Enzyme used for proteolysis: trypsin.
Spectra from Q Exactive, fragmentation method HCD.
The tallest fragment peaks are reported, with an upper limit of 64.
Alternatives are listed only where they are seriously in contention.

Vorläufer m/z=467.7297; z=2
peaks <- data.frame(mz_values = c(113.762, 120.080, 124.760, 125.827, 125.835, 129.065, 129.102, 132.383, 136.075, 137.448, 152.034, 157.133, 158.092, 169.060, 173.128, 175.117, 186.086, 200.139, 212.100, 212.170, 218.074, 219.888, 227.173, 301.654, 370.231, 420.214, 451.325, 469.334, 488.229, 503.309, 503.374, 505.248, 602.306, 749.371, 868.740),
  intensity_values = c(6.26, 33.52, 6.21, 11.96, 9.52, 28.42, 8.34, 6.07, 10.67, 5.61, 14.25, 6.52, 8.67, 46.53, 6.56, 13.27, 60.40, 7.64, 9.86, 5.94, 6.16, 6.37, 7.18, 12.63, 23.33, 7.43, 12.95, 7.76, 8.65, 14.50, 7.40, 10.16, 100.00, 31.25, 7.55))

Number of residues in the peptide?
8 amino acid residues.

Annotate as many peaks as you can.
120.08 immonium F; 158.09 a2; 169.06 b2-NH3; 175.12 y1; 186.09 b2; 212.10 internal PN; 301.65 y5^2; 488.23 y4-NH3; 505.25 y4; 602.31 y5; 749.37 y6

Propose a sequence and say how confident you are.
1. GQFPNLCR (very high, 98%)